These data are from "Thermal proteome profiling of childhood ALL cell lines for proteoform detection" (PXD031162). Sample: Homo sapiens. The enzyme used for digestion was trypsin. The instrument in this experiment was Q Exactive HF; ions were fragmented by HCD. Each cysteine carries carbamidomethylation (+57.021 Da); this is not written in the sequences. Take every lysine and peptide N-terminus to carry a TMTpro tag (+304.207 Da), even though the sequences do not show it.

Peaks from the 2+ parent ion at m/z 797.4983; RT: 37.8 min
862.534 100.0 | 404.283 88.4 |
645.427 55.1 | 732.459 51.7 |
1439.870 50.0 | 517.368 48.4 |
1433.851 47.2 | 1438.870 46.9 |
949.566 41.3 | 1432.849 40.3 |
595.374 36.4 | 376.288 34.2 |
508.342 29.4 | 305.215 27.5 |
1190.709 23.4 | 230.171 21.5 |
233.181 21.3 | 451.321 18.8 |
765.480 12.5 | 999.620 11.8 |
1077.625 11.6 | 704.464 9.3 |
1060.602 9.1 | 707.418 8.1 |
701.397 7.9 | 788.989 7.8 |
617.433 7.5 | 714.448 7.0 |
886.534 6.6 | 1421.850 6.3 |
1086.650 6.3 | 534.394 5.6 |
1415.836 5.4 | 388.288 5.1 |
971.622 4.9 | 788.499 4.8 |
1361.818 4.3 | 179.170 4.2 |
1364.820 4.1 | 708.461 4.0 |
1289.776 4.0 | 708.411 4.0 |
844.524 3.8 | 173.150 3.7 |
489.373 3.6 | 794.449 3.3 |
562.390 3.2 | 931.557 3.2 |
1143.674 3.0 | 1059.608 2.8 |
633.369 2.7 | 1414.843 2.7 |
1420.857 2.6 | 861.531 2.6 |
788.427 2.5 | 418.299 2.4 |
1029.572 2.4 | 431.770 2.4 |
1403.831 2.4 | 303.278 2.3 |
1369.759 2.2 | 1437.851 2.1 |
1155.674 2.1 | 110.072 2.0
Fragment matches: 305.215: cleaved tag | 376.288: a1 | 404.283: b1 | 431.770: y6^2 | 451.321: y1 | 489.373: a2 | 508.342: y2 | 517.368: b2 | 595.374: y3 | 617.433: a3 | 645.427: b3 | 704.464: a4 | 708.461: y4 | 714.448: b4-18 | 732.459: b4 | 765.480: y5 | 788.989: precursor-17^2 | 844.524: y6-18 | 862.534: y6 | 886.534: b6 | 931.557: y7-18 | 949.566: y7 | 971.622: a7 | 999.620: b7 | 1059.608: y8-18 | 1060.602: y8-17 | 1077.625: y8 | 1086.650: b8 | 1143.674: b9 | 1190.709: y9
First choice: VLQSPGLSGK (prob. 99%)
Chemical formula: C59[13C]14H126N14[15N]4O20; Theoretical neutral mass: 1592.9747 Da; Explained intensity: 67%; Cleavages seen: 9 of 9; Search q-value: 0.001; Protein: Protein flightless-1 homolog (FLII, Q13045); Position in protein: 853-862; Organism: Homo sapiens; Measured neutral mass: 1592.982 Da; Order not shown by the fragments: none